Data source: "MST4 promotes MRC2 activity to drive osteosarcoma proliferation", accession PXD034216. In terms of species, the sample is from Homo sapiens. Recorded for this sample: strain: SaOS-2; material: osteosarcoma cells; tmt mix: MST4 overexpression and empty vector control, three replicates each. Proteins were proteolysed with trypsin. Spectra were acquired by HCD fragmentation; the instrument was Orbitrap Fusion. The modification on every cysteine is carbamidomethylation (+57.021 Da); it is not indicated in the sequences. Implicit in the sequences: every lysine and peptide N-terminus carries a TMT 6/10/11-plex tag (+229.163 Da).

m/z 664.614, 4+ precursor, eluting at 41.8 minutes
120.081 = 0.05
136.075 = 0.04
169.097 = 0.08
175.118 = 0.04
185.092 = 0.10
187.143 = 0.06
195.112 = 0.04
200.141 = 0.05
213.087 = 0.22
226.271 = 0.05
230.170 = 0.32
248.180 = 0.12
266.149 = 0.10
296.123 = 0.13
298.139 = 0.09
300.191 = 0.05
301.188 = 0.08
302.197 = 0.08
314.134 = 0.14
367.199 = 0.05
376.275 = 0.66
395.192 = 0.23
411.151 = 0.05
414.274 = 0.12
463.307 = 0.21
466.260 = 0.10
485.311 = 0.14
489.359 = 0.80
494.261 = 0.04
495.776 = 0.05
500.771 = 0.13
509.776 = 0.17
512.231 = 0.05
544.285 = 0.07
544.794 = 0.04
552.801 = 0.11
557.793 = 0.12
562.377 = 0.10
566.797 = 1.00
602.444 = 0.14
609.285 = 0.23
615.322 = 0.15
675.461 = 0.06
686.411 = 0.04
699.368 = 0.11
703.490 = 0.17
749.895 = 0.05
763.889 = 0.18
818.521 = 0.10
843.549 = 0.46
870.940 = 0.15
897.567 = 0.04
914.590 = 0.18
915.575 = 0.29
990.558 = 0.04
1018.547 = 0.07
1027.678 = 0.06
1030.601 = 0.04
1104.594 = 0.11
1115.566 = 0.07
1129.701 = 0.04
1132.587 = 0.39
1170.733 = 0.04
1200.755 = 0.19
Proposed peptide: RVNSASSSNPPAEVDPDTILK, confident
Mods: only the fixed ones; Explained intensity: 72%; Backbone bonds with an ion: 15 of 20; Protein's organism: Homo sapiens; Observed mass: 2654.427 Da
Peak annotations: y1 (376.28) | y2 (489.36) | y3 (602.44) | y4 (703.49) | y5 (818.52) | y6 (915.58) | y7 (1030.60) | b3²⁺ (300.19) | b4 (686.41) | b7²⁺ (466.26) | b8 (1018.55) | b8²⁺ (509.78) | b9 (1132.59) | b9²⁺ (566.80) | b10²⁺ (615.32) | b12²⁺ (699.37) | b13²⁺ (763.89) | b15²⁺ (870.94) | y6-H2O (897.57) | b8-H2O²⁺ (500.77) | b9-NH3 (1115.57) | b9-H2O²⁺ (557.79) | a9 (1104.59) | int PA (169.10) | int DP-CO (185.09) | int PP (195.11) | int DP (213.09) | int PPA (266.15) | int PDT-H2O (296.12) | int PAE (298.14) | int PDT (314.13) | int PPAE (395.19) | int PPAEV (494.26) | int PAEVD (512.23) | int PPAEVD (609.29) | cleaved tag (230.17)